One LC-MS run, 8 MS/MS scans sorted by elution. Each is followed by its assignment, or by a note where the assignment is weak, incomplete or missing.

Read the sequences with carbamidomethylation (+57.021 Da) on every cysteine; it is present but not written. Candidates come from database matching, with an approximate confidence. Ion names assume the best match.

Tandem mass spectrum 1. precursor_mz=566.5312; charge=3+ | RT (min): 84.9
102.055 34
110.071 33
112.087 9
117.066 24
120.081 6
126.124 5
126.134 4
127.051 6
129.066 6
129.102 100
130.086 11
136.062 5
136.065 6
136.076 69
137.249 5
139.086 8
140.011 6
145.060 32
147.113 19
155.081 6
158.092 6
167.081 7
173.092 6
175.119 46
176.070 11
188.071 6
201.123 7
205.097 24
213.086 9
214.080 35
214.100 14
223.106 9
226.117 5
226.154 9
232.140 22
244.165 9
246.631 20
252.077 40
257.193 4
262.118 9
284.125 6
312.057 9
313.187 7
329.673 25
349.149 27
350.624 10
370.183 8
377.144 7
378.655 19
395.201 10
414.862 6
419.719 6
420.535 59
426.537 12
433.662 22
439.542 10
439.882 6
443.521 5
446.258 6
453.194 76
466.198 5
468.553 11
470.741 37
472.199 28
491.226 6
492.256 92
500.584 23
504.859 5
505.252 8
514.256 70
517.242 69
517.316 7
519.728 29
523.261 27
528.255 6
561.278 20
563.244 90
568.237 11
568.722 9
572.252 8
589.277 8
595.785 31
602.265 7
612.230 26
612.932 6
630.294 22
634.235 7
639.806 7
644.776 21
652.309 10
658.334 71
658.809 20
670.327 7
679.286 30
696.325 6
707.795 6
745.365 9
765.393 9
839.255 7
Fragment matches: {"175.119": "y1 +R", "232.140": "y2 +G", "395.201": "y3 +Y", "492.256": "y4 +P", "246.631": "y4 2+", "378.655": "y6 2+ +PS[+79.9663]", "568.722": "y9 2+ +GRS[+79.9663]", "612.230": "y10 2+ +S", "145.060": "b2 +SG", "312.057": "b3 +S[+79.9663]", "158.092": "y1-NH3", "561.278": "y5-H3PO4", "658.334": "y6-H3PO4", "329.673": "y6-H3PO4 2+", "491.226": "y8-H3PO4 2+", "519.728": "y9-H3PO4 2+", "563.244": "y10-H3PO4 2+", "644.776": "y11-H3PO4 2+", "127.051": "b2-H2O", "214.080": "b3-H3PO4", "377.144": "b4-H3PO4", "117.066": "a2", "112.087": "immonium R-NH3", "136.076": "immonium Y"}
Peptide call: SGS[+79.9663]YSGRS[+79.9663]PS[+79.9663]PYGR
Probability: 75%
Could also be: S[+79.9663]GSYSGRS[+79.9663]PS[+79.9663]PYGR (20%)
These differ only in where the modification sits.
Precursor neutral mass: 1696.572 Da

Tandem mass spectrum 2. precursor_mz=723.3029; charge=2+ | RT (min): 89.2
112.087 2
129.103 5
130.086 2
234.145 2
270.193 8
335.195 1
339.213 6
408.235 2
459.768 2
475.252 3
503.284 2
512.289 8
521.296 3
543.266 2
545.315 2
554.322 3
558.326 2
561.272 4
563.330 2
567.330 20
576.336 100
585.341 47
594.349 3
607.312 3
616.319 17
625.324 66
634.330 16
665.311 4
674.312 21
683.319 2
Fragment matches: {"234.145": "y2 +SK", "335.195": "y3 +T", "270.193": "b2 +RL", "129.103": "y1-H2O", "130.086": "y1-NH3", "475.252": "y5-H3PO4", "339.213": "b3-H3PO4", "674.312": "parent-H3PO4 2+", "112.087": "immonium R-NH3"}
Peptide call: RLS[+79.9663]S[+79.9663]LRAS[+79.9663]TSK
Probability: 80%
Could also be: RLS[+79.9663]S[+79.9663]LRAST[+79.9663]SK (5%)
These differ only in where the modification sits.
Precursor neutral mass: 1444.591 Da

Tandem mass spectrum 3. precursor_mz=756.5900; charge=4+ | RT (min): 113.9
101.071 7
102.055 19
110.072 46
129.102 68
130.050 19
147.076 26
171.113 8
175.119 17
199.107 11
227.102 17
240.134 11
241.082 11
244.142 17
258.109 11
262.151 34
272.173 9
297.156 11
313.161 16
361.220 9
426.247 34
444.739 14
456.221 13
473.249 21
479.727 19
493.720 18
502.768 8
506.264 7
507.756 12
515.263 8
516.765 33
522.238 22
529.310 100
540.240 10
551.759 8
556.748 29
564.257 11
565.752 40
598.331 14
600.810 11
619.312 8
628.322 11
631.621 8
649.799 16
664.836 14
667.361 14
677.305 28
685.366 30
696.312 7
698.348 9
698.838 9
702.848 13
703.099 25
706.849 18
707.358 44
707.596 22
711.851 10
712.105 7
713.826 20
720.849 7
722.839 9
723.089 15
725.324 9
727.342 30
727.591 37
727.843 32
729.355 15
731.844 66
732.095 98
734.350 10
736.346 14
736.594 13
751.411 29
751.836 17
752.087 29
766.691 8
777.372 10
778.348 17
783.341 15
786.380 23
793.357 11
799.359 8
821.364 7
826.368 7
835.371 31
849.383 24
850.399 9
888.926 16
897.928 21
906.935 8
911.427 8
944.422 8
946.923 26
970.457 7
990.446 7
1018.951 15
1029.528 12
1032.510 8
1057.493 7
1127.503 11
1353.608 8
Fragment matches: {"175.119": "y1 +R", "262.151": "y2 +S", "361.220": "y3 +V", "529.310": "y5 +PA", "696.312": "y6 +S[+79.9663]", "783.341": "y7 +S", "911.427": "y8 +K", "456.221": "y8 2+", "1127.503": "y10 +SE", "564.257": "y10 2+", "1353.608": "y12 +PE", "677.305": "y12 2+", "946.923": "y17 2+", "631.621": "y17 3+", "990.446": "y18 2+ +S", "1018.951": "y19 2+ +G", "725.324": "y20 3+ +H", "244.142": "b2 +RS", "849.383": "b7", "493.720": "b8 2+ +H", "522.238": "b9 2+ +G", "565.752": "b10 2+ +S", "649.799": "b12 2+ +PA", "713.826": "b13 2+ +Q", "778.348": "b14 2+ +E", "835.371": "b15 2+ +N", "598.331": "y6-H3PO4", "685.366": "y7-H3PO4", "1029.528": "y10-H3PO4", "515.263": "y10-H3PO4 2+", "628.322": "y12-H3PO4 2+", "897.928": "y17-H3PO4 2+", "313.161": "b3-H3PO4", "426.247": "b4-H3PO4", "751.411": "b7-H3PO4", "444.739": "b8-H3PO4 2+", "473.249": "b9-H3PO4 2+", "516.765": "b10-H3PO4 2+", "556.748": "b10-H2O 2+", "600.810": "b12-H3PO4 2+", "664.836": "b13-H3PO4 2+", "729.355": "b14-H3PO4 2+", "786.380": "b15-H3PO4 2+", "826.368": "b15-H2O 2+", "731.844": "parent-H3PO4 4+", "751.836": "parent-H2O 4+", "752.087": "parent-NH3 4+", "171.113": "int AV", "199.107": "int PE-CO", "227.102": "int PE", "258.109": "int QE", "297.156": "int PAQ", "540.240": "int PAQEN", "101.071": "immonium Q", "102.055": "immonium E", "110.072": "immonium H", "732.095": "parent-H3PO4 4+ 13C"}
Peptide call: RSS[+79.9663]LPLDHGSPAQENPESEKSS[+79.9663]PAVSR as its M+1 isotope
Probability: 85%
Could also be: RS[+79.9663]SLPLDHGSPAQENPESEKSS[+79.9663]PAVSR as its M+1 isotope (15%)
These differ only in where the modification sits.
Monoisotopic mass: 3021.3230 Da | Explained intensity: 65% | Precursor neutral mass: 3022.331 Da (M+1 peak)

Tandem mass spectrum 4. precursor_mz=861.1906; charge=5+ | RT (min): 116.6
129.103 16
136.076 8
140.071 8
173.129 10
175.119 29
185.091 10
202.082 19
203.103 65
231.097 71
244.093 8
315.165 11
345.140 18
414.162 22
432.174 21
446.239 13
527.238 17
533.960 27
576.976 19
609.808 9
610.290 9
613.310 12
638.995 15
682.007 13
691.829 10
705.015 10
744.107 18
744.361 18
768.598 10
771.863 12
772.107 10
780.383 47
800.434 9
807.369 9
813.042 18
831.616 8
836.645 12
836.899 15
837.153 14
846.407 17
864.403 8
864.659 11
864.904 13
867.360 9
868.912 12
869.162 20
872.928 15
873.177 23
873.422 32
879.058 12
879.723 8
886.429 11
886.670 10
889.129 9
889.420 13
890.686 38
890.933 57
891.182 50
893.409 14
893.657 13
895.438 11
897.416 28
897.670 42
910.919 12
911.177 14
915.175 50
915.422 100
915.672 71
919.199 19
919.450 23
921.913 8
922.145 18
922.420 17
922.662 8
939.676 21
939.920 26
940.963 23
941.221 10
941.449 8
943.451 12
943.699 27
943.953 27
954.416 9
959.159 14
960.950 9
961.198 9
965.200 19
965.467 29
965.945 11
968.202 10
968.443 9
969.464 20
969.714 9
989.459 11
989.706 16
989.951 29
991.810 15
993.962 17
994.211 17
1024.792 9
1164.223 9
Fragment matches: {"175.119": "y1 +R", "609.808": "y10 2+", "800.434": "y13 2+ +PKR", "533.960": "y13 3+", "576.976": "y14 3+ +E", "638.995": "y16 3+ +GE", "682.007": "y17 3+ +E", "813.042": "y20 3+ +PES[+79.9663]", "954.416": "y23 3+ +KS[+79.9663]E", "231.097": "b2 +TE", "345.140": "b3 +N", "432.174": "b4 +S", "414.162": "b4-H2O", "203.103": "a2"}
Peptide call: TENSLANENQQPIKS[+79.9663]EPES[+79.9663]EGEEPKRPPGICERPHR as its M+2 isotope
Probability: 60%
Could also be: TENS[+79.9663]LANENQQPIKS[+79.9663]EPESEGEEPKRPPGICERPHR as its M+2 isotope (10%); TENS[+79.9663]LANENQQPIKSEPES[+79.9663]EGEEPKRPPGICERPHR as its M+2 isotope (5%)
These differ only in where the modification sits.
Precursor neutral mass: 4300.917 Da (M+2 peak)

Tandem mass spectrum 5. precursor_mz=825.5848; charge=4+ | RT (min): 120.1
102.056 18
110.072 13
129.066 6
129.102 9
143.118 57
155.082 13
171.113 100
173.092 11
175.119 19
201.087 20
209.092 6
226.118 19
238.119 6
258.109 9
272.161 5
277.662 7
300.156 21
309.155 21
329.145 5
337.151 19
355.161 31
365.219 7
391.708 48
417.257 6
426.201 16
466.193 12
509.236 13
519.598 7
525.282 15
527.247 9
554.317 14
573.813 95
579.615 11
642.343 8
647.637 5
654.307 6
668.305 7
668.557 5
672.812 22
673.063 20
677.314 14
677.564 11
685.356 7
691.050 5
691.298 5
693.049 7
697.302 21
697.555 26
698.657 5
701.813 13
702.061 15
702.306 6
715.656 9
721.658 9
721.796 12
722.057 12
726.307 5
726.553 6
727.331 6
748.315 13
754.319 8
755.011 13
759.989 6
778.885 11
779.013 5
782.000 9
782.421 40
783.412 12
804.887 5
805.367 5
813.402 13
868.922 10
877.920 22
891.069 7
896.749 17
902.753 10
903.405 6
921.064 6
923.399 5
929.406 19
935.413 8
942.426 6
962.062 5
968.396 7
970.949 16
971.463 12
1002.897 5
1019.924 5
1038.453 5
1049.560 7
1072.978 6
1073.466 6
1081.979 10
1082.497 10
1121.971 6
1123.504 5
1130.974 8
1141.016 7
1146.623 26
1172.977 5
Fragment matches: {"175.119": "y1 +R", "417.257": "y3 +NK", "554.317": "y4 +H", "277.662": "y4 2+", "685.356": "y5 +M", "391.708": "y6 2+ +P", "1049.560": "y9 +PAV", "525.282": "y9 2+", "1146.623": "y10 +P", "573.813": "y10 2+", "642.343": "y11 2+ +H", "778.885": "y14 2+ +GSE", "519.598": "y14 3+", "171.113": "b2 +VA", "300.156": "b3 +E", "654.307": "b7", "813.402": "y15-H3PO4 2+", "877.920": "y16-H3PO4 2+", "970.949": "y18-H3PO4 2+", "143.118": "a2", "272.161": "a3", "129.066": "int GA", "155.082": "int PG", "173.092": "int AT", "201.087": "int AE", "226.118": "int PGA", "258.109": "int GAE", "329.145": "int GAEA", "355.161": "int AEPG", "365.219": "int PPAV", "426.201": "int PGAEA", "527.247": "int PGAEAT", "102.056": "immonium E", "110.072": "immonium H"}
Peptide call: VAEPGAEATS[+79.9663]S[+79.9663]TGEES[+79.9663]GSEHPPAVPMHNKR
Probability: 25%
Could also be: VAEPGAEAT[+79.9663]S[+79.9663]STGEES[+79.9663]GSEHPPAVPMHNKR (15%); VAEPGAEATS[+79.9663]ST[+79.9663]GEES[+79.9663]GSEHPPAVPMHNKR (15%); VAEPGAEAT[+79.9663]SS[+79.9663]TGEES[+79.9663]GSEHPPAVPMHNKR (10%)
These differ only in where the modification sits.
Precursor neutral mass: 3298.310 Da

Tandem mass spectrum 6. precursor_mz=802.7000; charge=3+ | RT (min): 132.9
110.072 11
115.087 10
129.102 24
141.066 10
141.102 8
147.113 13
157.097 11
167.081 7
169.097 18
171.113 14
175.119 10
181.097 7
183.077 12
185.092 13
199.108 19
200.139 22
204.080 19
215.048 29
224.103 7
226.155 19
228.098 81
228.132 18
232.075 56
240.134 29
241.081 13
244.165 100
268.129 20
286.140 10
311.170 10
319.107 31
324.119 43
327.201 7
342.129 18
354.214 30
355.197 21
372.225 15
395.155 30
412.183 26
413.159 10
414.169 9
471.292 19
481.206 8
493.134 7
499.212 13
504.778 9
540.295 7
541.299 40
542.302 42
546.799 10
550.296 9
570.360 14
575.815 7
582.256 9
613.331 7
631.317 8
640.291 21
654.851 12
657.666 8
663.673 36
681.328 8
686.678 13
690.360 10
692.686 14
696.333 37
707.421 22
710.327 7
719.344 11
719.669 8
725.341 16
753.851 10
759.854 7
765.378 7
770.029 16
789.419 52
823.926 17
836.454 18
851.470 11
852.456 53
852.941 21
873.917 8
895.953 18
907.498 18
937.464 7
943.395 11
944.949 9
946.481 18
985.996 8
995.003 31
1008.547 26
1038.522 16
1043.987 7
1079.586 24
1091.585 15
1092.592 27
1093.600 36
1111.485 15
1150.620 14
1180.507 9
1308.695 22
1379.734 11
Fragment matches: {"147.113": "y1 +K", "244.165": "y2 +P", "372.225": "y3 +Q", "471.292": "y4 +V", "570.360": "y5 +V", "707.421": "y6 +H", "354.214": "y6 2+", "907.498": "y8 +AE", "1008.547": "y9 +T", "504.778": "y9 2+", "1079.586": "y10 +A", "540.295": "y10 2+", "1150.620": "y11 +A", "575.815": "y11 2+", "1308.695": "y13 +GT", "654.851": "y13 2+", "1379.734": "y14 +A", "789.419": "y16 2+ +PT", "944.949": "y19 2+ +SGS[+79.9663]", "1043.987": "y21 2+ +PT", "696.333": "y21 3+", "725.341": "y22 3+ +S", "232.075": "b2 +AC", "319.107": "b3 +S", "129.102": "y1-H2O", "226.155": "y2-H2O", "355.197": "y3-NH3", "823.926": "y17-H3PO4 2+", "895.953": "y19-H3PO4 2+", "946.481": "y20-H3PO4 2+", "995.003": "y21-H3PO4 2+", "1038.522": "y22-H3PO4 2+", "204.080": "a2", "157.097": "int SP-CO", "167.081": "int SP-H2O", "171.113": "int PT-CO", "181.097": "int PT-H2O", "185.092": "int SP", "199.108": "int PT", "200.139": "int VQ-CO", "228.132": "int VQ", "268.129": "int SPT-H2O", "286.140": "int SPT", "327.201": "int VVQ", "110.072": "immonium H"}
Peptide call: ACSPTSGS[+79.9663]PTAGTAATAEHVVQPK as its M+1 isotope
Probability: 95%
Monoisotopic mass: 2404.0730 Da | Explained intensity: 49% | Precursor neutral mass: 2405.078 Da (M+1 peak)

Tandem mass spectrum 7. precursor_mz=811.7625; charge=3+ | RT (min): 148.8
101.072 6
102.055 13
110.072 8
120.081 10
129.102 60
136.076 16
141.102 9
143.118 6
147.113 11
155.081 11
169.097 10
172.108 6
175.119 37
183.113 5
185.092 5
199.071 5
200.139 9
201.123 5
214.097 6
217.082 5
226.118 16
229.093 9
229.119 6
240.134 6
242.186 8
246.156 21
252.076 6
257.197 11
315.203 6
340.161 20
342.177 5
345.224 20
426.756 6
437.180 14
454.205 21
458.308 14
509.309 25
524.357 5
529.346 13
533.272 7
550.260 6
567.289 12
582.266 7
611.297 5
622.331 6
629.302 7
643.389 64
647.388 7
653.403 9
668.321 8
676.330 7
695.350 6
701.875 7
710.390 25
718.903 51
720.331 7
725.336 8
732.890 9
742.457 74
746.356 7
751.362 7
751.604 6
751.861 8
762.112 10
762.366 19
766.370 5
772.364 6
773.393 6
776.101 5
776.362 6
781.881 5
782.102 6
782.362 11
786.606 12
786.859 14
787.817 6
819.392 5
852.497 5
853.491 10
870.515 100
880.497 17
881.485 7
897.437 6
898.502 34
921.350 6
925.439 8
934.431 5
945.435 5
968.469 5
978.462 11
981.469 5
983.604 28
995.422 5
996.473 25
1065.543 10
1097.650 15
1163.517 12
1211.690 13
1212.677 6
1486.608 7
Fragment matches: {"175.119": "y1 +R", "246.156": "y2 +A", "345.224": "y3 +V", "458.308": "y4 +L", "529.346": "y5 +A", "643.389": "y6 +N", "742.457": "y7 +V", "870.515": "y8 +Q", "983.604": "y9 +L", "1097.650": "y10 +N", "1211.690": "y11 +N", "718.903": "y14 2+ +PGA", "257.197": "b2 +KK", "129.102": "b2 2+", "622.331": "b5 +S[+79.9663]VV", "925.439": "b8 +ESS", "996.473": "b9 +A", "611.297": "b12 2+ +PGA", "668.321": "b13 2+ +N", "725.336": "b14 2+ +N", "781.881": "b15 2+ +L", "853.491": "y8-NH3", "710.390": "y14-NH3 2+", "524.357": "b5-H3PO4", "653.403": "b6-H3PO4", "898.502": "b9-H3PO4", "978.462": "b9-H2O", "732.890": "b15-H3PO4 2+", "141.102": "int AP-CO", "155.081": "int PG", "169.097": "int AP", "199.071": "int ES-H2O", "201.123": "int VE-CO", "217.082": "int ES", "226.118": "int APG", "229.093": "int NN", "229.119": "int VE", "340.161": "int PGAN", "342.177": "int NNL", "454.205": "int PGANN", "567.289": "int PGANNL", "101.072": "immonium Q", "102.055": "immonium E"}
Peptide call: KKS[+79.9663]VVESSAPGANNLQVNALVAR as its M+1 isotope
Probability: 98%
Monoisotopic mass: 2431.2584 Da | Explained intensity: 65% | Precursor neutral mass: 2432.266 Da (M+1 peak)

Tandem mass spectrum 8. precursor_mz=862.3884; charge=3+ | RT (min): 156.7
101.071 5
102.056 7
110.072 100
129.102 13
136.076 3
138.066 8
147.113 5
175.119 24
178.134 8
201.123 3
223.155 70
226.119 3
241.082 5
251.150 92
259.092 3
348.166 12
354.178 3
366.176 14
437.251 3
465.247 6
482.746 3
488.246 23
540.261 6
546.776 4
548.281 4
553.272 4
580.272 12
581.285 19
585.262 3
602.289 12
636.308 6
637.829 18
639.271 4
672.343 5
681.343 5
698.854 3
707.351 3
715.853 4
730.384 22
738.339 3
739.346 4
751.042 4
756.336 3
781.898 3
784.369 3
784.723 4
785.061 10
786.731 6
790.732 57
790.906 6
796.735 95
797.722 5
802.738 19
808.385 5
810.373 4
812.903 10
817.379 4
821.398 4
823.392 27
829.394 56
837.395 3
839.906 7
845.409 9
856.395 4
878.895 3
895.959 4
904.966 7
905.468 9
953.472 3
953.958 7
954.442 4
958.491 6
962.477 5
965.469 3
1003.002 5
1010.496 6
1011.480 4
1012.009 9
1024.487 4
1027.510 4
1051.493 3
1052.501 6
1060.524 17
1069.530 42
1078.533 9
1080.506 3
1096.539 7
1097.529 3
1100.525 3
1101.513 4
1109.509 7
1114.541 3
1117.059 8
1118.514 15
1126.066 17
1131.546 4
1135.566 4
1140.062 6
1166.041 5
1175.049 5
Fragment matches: {"175.119": "y1 +R", "488.246": "y4 +PSE", "602.289": "y5 +N", "730.384": "y6 +K", "845.409": "y7 +D", "958.491": "y8 +I", "251.150": "b2 +HL", "366.176": "b3 +D", "465.247": "b4 +V", "580.272": "b5 +D", "808.385": "b7 +LD", "482.746": "b8 2+ +R", "546.776": "b9 2+ +Q", "585.262": "y5-NH3", "1027.510": "y9-H3PO4", "1114.541": "y10-H3PO4", "839.906": "y14-H3PO4 2+", "953.958": "y16-H3PO4 2+", "1118.514": "y19-H3PO4 2+", "1175.049": "y20-H3PO4 2+", "348.166": "b3-H2O", "581.285": "b10-H3PO4 2+", "637.829": "b11-H3PO4 2+", "681.343": "b12-H3PO4 2+", "878.895": "b15-H3PO4 2+", "223.155": "a2", "437.251": "a4", "829.394": "parent-H3PO4 3+", "201.123": "int LS", "101.071": "immonium Q", "102.056": "immonium E", "110.072": "immonium H"}
Peptide call: HLDVDLDRQS[+79.9663]LSS[+79.9663]IDKNPSER as its M+1 isotope
Probability: 95%
Monoisotopic mass: 2583.1367 Da | Explained intensity: 50% | Precursor neutral mass: 2584.143 Da (M+1 peak)

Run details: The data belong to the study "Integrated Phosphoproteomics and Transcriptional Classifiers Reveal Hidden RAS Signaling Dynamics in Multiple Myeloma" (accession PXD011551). Species of origin: Homo sapiens. Sample details: health: multiple myeloma; strain: MM.1S; extract: phosphopeptide enrichment (Fe3+-IMAC). The digesting enzyme was trypsin. Acquisition details: instrument Q Exactive Plus, fragmentation HCD.